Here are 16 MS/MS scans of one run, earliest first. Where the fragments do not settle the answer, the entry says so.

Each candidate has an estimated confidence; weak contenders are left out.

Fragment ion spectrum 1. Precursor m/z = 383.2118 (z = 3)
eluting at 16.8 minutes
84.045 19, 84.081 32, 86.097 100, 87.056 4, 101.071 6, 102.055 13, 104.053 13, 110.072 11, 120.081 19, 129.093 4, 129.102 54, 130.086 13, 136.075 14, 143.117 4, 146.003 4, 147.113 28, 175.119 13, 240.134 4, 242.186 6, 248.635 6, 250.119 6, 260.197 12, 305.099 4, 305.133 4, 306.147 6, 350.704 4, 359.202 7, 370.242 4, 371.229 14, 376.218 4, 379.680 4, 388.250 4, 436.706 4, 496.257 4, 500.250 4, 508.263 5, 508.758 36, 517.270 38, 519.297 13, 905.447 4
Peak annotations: 84.045 is E-H2O immonium | 84.081 is K-NH3 immonium | 86.097 is L/I immonium | 101.071 is Q immonium | 102.055 is E immonium | 104.053 is M immonium | 129.102 is y1-H2O | 130.086 is y1-NH3 | 147.113 is y1 | 242.186 is b2 | 260.197 is y2 | 370.242 is y3-H2O | 371.229 is b3 | 508.263 is y8-H2O++ | 508.758 is y8-NH3++ | 517.270 is y8++ | 519.297 is y4 | 905.447 is y7
Rank 1: IKEEQMQIK at M+1
Certainty: 99%
Formula: C49H87N13O16S
Theoretical neutral mass: 1145.6114 Da
Precursor neutral mass: 1146.614 Da (M+1 peak)
Stretches of unproven order: E4-Q5, M6-Q7

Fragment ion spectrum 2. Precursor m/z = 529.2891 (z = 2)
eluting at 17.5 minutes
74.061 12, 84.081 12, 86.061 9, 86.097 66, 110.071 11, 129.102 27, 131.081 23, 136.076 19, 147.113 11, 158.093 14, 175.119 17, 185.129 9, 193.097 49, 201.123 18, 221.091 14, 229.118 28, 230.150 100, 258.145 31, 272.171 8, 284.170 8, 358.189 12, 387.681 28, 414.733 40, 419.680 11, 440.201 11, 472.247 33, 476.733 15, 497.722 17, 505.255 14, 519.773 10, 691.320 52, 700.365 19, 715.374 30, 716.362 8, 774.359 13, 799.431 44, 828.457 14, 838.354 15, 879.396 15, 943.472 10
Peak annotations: 84.081 is K-NH3 immonium | 86.097 is L/I immonium | 158.093 is y1-NH3 | 175.119 is y1 | 201.123 is a2 | 229.118 is b2 | 272.171 is y2 | 358.189 is y6++ | 414.733 is y7++ | 472.247 is y8++ | 715.374 is y6 | 828.457 is y7 | 943.472 is y8
Rank 1: IDLGEEKPR at M+1
Certainty: 99%
Formula: C45H77N13O16
Theoretical neutral mass: 1055.5611 Da
Precursor neutral mass: 1056.564 Da (M+1 peak)
Stretches of unproven order: G4-K7

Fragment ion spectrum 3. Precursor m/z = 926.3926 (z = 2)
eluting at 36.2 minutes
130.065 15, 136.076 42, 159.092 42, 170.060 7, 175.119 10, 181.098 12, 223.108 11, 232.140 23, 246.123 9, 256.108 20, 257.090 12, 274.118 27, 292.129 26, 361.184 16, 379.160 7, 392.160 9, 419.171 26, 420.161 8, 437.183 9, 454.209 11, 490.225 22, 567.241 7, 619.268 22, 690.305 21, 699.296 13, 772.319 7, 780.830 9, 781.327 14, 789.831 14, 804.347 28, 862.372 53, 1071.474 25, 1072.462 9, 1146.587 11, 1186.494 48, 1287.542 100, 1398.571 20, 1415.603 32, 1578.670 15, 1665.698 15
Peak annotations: 136.076 is Y immonium | 159.092 is W immonium | 175.119 is y1 | 232.140 is y2 | 246.123 is a2 | 256.108 is b2-H2O | 274.118 is b2 | 292.129 is internal-YQ | 361.184 is y3 | 379.160 is internal-SYQ | 419.171 is b3-H2O | 437.183 is b3 | 490.225 is y4 | 619.268 is y5 | 690.305 is y6 | 699.296 is y13-H2O++ | 780.830 is y14-H2O++ | 781.327 is y14-H2O++ isotope | 789.831 is y14++ | 804.347 is y7 | 1071.474 is y10 | 1186.494 is y11 | 1287.542 is y12 | 1398.571 is y13-NH3 | 1415.603 is y13 | 1578.670 is y14 | 1665.698 is y15
Rank 1: WSYQTDN(-17.03)GINAEEEGR
Certainty: 70%
Precursor neutral mass: 1850.771 Da

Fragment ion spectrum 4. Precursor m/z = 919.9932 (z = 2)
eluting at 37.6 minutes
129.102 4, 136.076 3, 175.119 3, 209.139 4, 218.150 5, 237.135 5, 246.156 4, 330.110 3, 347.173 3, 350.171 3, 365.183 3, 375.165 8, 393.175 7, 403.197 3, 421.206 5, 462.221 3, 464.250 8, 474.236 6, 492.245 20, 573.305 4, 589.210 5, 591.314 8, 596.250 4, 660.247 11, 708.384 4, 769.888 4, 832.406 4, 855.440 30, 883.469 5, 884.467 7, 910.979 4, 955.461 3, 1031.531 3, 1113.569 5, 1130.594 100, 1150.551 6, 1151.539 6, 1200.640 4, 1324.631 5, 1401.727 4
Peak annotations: 129.102 is y1-H2O | 218.150 is y2 | 462.221 is y4 | 464.250 is y9-H2O++ | 832.406 is y8 | 855.440 is y16++ | 910.979 is precursor-NH3++ | 1200.640 is y12
Rank 1: KLMHQAALLGEAIEDAK at M+1
Certainty: 60%
Precursor neutral mass: 1837.972 Da (M+1 peak)

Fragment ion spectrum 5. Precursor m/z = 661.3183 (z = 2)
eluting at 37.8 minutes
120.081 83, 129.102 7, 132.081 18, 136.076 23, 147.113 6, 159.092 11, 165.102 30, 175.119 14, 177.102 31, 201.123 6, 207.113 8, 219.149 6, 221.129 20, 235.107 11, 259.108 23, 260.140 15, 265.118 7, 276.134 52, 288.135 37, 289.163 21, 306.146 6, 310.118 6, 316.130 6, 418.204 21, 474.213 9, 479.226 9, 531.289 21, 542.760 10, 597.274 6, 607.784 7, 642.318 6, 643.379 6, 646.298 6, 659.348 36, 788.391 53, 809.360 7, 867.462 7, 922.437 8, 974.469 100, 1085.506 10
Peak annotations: none
Rank 1: unknown
Precursor neutral mass: 1320.622 Da

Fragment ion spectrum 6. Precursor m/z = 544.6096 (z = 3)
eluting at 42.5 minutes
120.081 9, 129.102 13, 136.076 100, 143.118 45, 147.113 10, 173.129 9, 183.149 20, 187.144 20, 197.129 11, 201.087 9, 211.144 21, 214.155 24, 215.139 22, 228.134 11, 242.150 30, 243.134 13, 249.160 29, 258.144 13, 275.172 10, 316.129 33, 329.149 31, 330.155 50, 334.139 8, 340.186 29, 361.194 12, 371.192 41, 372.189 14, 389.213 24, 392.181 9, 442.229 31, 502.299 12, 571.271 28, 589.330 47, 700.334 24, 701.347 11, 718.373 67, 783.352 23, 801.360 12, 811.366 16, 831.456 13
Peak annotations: 129.102 is y1-H2O | 143.118 is a1 | 147.113 is y1 | 187.144 is internal-TI-CO | 197.129 is internal-TI-H2O | 201.087 is internal-AE | 214.155 is a2 | 215.139 is internal-TI | 228.134 is internal-LN | 242.150 is b2 | 243.134 is internal-IE | 258.144 is y2-NH3 | 275.172 is y2 | 371.192 is b3 | 372.189 is y3-NH3 | 389.213 is y3 | 442.229 is b4 | 502.299 is y4 | 571.271 is b5 | 589.330 is y5 | 701.347 is y6-NH3 | 718.373 is y6 | 783.352 is b7-H2O | 801.360 is b7 | 831.456 is y7
Rank 1: (+57.02)-LAEAEETIESLNQK
Certainty: 75%
Precursor neutral mass: 1630.807 Da

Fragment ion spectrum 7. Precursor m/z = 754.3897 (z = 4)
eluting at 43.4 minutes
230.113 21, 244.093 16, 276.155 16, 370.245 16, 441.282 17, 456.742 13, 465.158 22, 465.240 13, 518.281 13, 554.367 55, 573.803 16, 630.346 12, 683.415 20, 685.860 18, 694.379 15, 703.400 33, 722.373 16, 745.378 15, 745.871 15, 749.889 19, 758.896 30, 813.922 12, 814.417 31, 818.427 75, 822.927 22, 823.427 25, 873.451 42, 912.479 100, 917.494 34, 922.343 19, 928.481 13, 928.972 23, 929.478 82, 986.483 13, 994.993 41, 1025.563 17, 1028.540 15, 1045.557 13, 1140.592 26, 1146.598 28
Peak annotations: 230.113 is internal-QT | 244.093 is internal-EN | 276.155 is y2 | 370.245 is b3 | 441.282 is b4 | 456.742 is b8++ | 518.281 is y4 | 554.367 is b5 | 573.803 is y10++ | 630.346 is y11++ | 683.415 is b6 | 685.860 is y12-NH3++ | 694.379 is y12++ | 703.400 is y6 | 749.889 is precursor-NH3++++ | 758.896 is y13++ | 813.922 is y14-H2O++ | 814.417 is y14-NH3++ | 818.427 is y7 | 822.927 is y14++ | 823.427 is y14++ isotope | 873.451 is y15++ | 912.479 is b8 | 917.494 is y8 | 928.481 is y16-H2O++ | 928.972 is y16-NH3++ | 929.478 is y16-NH3++ isotope | 986.483 is y17-NH3++ | 994.993 is y17++ | 1025.563 is b9 | 1045.557 is y9 | 1140.592 is b10 | 1146.598 is y10
Rank 1: KIQAIENDLDQTQEQLTQVN(+0.98)GKLEEK at M+1
Certainty: 90%
Formula: C127H213N35O49
Theoretical neutral mass: 3012.5251 Da
Precursor neutral mass: 3013.530 Da (M+1 peak)
Stretches of unproven order: K1-Q3, N7-D8, G21-K22, L23-E24, E25-K26

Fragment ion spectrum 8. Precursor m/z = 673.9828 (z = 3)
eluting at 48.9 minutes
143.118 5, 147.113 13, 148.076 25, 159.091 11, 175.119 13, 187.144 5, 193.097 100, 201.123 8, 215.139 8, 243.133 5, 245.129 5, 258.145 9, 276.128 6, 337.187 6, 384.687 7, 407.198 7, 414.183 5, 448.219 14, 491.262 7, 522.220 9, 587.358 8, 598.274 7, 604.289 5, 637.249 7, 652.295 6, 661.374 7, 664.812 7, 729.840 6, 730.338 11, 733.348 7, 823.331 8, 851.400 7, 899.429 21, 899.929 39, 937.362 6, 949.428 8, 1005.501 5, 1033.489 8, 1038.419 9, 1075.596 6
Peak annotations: 175.119 is y1 | 733.348 is y6 | 949.428 is y8
Rank 1: FQVFEQYQSESQDLDR at M+1
Certainty: 55%
Not ruled out: GTRGEHTEAEGGVYDISNK (5%)
The fragments do not clearly separate these candidates.
Precursor neutral mass: 2018.927 Da (M+1 peak)

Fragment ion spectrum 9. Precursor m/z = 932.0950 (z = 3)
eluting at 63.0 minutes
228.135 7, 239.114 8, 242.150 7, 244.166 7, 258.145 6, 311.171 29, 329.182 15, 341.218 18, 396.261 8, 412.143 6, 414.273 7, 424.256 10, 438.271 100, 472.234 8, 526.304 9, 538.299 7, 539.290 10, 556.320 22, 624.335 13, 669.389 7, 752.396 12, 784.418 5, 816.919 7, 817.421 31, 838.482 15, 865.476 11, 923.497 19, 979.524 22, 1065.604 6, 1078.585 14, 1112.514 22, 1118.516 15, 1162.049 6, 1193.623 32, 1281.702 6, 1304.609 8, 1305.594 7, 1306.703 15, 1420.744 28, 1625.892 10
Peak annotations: 526.304 is y4 | 838.482 is y8 | 1065.604 is y10
Rank 1: SPDNC(+57.02)EFMVEC(+57.02)AASQNLGAAIHELK at M+3
Certainty: 60%
Precursor neutral mass: 2793.263 Da (M+3 peak)

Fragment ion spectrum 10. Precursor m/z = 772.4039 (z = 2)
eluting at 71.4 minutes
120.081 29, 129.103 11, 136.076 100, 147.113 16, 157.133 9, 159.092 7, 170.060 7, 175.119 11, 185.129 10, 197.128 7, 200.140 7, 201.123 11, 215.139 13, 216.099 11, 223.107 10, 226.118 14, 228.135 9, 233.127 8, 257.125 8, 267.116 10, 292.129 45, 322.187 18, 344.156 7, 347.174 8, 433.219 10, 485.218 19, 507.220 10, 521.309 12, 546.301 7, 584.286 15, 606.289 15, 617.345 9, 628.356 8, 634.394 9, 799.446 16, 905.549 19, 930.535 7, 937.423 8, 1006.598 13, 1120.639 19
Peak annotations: 120.081 is F immonium | 129.103 is y1-H2O | 136.076 is Y immonium | 147.113 is y1 | 197.128 is internal-TL-H2O | 200.140 is internal-LN-CO | 215.139 is internal-TL | 216.099 is internal-NT | 228.135 is internal-LN | 292.129 is b3 | 521.309 is y4 | 617.345 is y11-H2O++ | 634.394 is y5 | 905.549 is y8 | 1006.598 is y9 | 1120.639 is y10
Rank 1: AGYMNTGTLLNFLK at M+1
Certainty: 99%
Formula: C70H111N17O20S
Theoretical neutral mass: 1541.7912 Da
Precursor neutral mass: 1542.793 Da (M+1 peak)
Stretches of unproven order: A1-Y3, G7-L9, N11-L13

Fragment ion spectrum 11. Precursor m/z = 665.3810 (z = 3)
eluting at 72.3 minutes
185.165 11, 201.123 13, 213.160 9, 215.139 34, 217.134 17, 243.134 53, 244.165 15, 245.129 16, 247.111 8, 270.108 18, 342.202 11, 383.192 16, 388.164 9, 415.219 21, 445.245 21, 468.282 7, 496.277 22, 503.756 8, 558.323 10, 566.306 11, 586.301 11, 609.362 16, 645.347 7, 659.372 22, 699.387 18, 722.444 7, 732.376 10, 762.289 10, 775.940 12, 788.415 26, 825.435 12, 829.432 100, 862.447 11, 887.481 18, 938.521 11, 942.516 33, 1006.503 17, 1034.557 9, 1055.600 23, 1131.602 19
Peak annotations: 201.123 is internal-VT | 215.139 is a2 | 243.134 is b2 | 270.108 is internal-PGD | 342.202 is b3 | 383.192 is internal-PGDL | 415.219 is y7++ | 496.277 is internal-PGDLL | 609.362 is internal-PGDLLI | 645.347 is y5 | 659.372 is precursor-NH3+++ | 732.376 is y6 | 775.940 is y14++ | 825.435 is b8 | 829.432 is y7 | 938.521 is b9 | 942.516 is y8 | 1055.600 is y9
Rank 1: IEVTPGDLLILPSGIYHR at M+1
Certainty: 90%
Formula: C92H149N23O26
Theoretical neutral mass: 1992.1044 Da
Precursor neutral mass: 1993.121 Da (M+1 peak)
Stretches of unproven order: I1-E2, P5-L8, G14-R18

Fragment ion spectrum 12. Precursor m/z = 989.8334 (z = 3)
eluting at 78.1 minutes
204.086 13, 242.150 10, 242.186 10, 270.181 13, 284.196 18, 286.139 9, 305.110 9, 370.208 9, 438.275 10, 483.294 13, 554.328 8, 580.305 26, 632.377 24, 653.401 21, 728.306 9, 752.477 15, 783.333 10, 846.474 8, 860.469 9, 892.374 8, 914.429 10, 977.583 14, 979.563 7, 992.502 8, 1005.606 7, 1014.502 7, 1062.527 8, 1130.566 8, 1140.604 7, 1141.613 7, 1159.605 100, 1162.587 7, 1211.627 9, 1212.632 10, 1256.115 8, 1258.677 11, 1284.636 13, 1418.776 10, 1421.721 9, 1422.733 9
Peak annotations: 242.150 is b3 | 270.181 is internal-AVV | 284.196 is internal-IAV | 370.208 is b4 | 483.294 is b5 | 554.328 is b6 | 580.305 is y11++ | 653.401 is b7 | 752.477 is b8 | 860.469 is y8 | 1141.613 is y11-H2O | 1159.605 is y11 | 1258.677 is y12 | 1421.721 is y13 | 1422.733 is y13 isotope
Rank 1: GIAQIAVVMGSC(+57.02)TAGGAYVPAMADESVIVK at M+2
Certainty: 90%
Formula: C128H213N33O41S3
Theoretical neutral mass: 2964.4759 Da
Precursor neutral mass: 2966.478 Da (M+2 peak)
Stretches of unproven order: G1-A3, M9-A17, P20-M22, A23-K30

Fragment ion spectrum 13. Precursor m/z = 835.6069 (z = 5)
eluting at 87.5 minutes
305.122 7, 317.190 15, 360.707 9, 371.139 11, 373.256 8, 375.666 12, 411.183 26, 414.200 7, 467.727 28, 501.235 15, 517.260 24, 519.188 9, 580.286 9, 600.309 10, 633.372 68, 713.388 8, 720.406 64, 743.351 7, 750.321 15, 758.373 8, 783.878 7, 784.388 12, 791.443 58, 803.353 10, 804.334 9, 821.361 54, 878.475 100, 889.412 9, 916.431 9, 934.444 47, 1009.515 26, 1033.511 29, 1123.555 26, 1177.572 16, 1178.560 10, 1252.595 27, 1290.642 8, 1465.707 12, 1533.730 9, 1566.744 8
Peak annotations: 317.190 is y5++ | 360.707 is y6++ | 373.256 is y3 | 414.200 is internal-GLQD | 633.372 is y5 | 720.406 is y6 | 750.321 is b7 | 783.878 is y15++ | 791.443 is y7 | 803.353 is b8-H2O | 804.334 is b8-NH3 | 821.361 is b8 | 878.475 is y8 | 916.431 is b9-H2O | 934.444 is b9 | 1009.515 is y9 | 1033.511 is b10 | 1123.555 is y10 | 1177.572 is b12 | 1252.595 is y11 | 1290.642 is b13 | 1465.707 is y14 | 1533.730 is b15 | 1566.744 is y15
Rank 1: LC(+57.02)GSGFQAIVSGLQDIETGC(+57.02)AEISLTGGVENMSASPYVVR at M+1
Certainty: 90%
Formula: C177H286N48O62S3
Theoretical neutral mass: 4171.9864 Da
Precursor neutral mass: 4172.998 Da (M+1 peak)
Stretches of unproven order: L1-Q7, S11-G12, Q14-D15, I16-L25, G27-V29, P36-Y37, V38-R40

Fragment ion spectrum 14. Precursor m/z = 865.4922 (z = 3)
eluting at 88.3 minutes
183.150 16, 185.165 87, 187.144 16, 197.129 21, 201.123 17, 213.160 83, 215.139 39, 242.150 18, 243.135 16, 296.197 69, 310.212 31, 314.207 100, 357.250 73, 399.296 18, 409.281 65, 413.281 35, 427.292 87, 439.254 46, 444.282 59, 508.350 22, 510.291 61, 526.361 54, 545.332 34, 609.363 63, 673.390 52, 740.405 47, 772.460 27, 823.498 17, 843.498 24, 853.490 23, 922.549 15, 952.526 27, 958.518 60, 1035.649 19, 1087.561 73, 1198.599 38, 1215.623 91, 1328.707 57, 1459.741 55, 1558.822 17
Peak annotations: 185.165 is a2 | 187.144 is internal-TL-CO | 197.129 is internal-VP | 201.123 is internal-VT | 213.160 is b2 | 215.139 is internal-TL | 242.150 is internal-IQ | 243.135 is internal-LE | 296.197 is b3-H2O | 310.212 is internal-LVP | 314.207 is b3 | 357.250 is y3 | 399.296 is a4 | 409.281 is b4-H2O | 427.292 is b4 | 439.254 is internal-PVLE | 444.282 is y4 | 508.350 is b5-H2O | 510.291 is internal-PVLEA | 526.361 is b5 | 545.332 is y5 | 609.363 is internal-PVLEAV | 673.390 is y6 | 772.460 is y7 | 843.498 is y8 | 958.518 is y9 | 1035.649 is b10 | 1087.561 is y10 | 1198.599 is y11-NH3 | 1215.623 is y11 | 1328.707 is y12 | 1459.741 is y13 | 1558.822 is y14
Rank 1: IVTLVPVLEAVMIQEDAVQTSPIK at M+1
Certainty: 99%
Formula: C117H201N27O36S
Theoretical neutral mass: 2592.4448 Da
Precursor neutral mass: 2593.455 Da (M+1 peak)
Stretches of unproven order: I1-V2, P6-A10, P22-K24

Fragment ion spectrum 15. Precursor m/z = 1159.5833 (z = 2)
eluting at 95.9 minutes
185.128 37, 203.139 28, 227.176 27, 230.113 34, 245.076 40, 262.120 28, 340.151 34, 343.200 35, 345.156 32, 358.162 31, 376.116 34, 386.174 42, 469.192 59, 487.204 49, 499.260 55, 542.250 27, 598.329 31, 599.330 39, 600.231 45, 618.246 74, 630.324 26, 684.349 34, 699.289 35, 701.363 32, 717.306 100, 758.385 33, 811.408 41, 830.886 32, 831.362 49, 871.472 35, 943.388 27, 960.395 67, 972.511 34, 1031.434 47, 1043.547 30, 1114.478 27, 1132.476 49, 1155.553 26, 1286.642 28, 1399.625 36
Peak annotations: 185.128 is y2-H2O | 203.139 is y2 | 227.176 is internal-LL | 230.113 is internal-TQ | 245.076 is internal-DE | 262.120 is internal-NF | 340.151 is b3-H2O | 343.200 is internal-TQL | 345.156 is internal-MVN | 358.162 is b3 | 376.116 is internal-DEM | 469.192 is b4-H2O | 487.204 is b4 | 600.231 is b5-H2O | 618.246 is b5 | 699.289 is b6-H2O | 701.363 is internal-PINFTQ | 717.306 is b6 | 831.362 is b7 | 943.388 is b8-NH3 | 960.395 is b8 | 1031.434 is b9 | 1114.478 is b10-H2O | 1132.476 is b10 | 1399.625 is b13
Rank 1: ELDEMVNEATGPINFTQLLAL
Certainty: 99%
Formula: C102H164N24O35S
Theoretical neutral mass: 2317.1512 Da
Precursor neutral mass: 2317.152 Da
Stretches of unproven order: E1-D3, G11-I13, N14-L19, A20-L21

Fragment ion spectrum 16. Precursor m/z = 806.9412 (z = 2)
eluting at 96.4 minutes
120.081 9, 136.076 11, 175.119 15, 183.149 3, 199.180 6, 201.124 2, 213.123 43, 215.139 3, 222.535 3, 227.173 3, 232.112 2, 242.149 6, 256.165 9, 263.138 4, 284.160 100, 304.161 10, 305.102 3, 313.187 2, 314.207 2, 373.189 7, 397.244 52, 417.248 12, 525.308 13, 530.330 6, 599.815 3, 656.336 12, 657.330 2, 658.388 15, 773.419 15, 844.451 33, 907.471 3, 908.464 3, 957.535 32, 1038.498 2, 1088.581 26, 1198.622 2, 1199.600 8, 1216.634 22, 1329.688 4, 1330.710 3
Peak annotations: 175.119 is y1 | 199.180 is internal-LI-CO | 213.123 is b2 | 227.173 is internal-LI | 242.149 is internal-LQ | 256.165 is a3 | 284.160 is b3 | 304.161 is y2 | 313.187 is internal-ALQ | 373.189 is internal-LQM | 397.244 is b4 | 417.248 is y3 | 525.308 is b5 | 530.330 is y4 | 599.815 is y10-H2O++ | 656.336 is b6 | 658.388 is y5 | 773.419 is y6 | 844.451 is y7 | 957.535 is y8 | 1088.581 is y9 | 1198.622 is y10-H2O | 1199.600 is y10-NH3 | 1216.634 is y10
Rank 1: (+27.99)-IAALQMLADQLIER
Certainty: 90%
Formula: C70H121N19O22S
Theoretical neutral mass: 1611.8654 Da
Precursor neutral mass: 1611.868 Da
Stretches of unproven order: I1-A2

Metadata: Species of origin: Psylliodes chrysocephalus. Sample details: material: whole body, adult females (pool of 4). Digested with trypsin. Acquisition details: instrument Q Exactive, fragmentation HCD.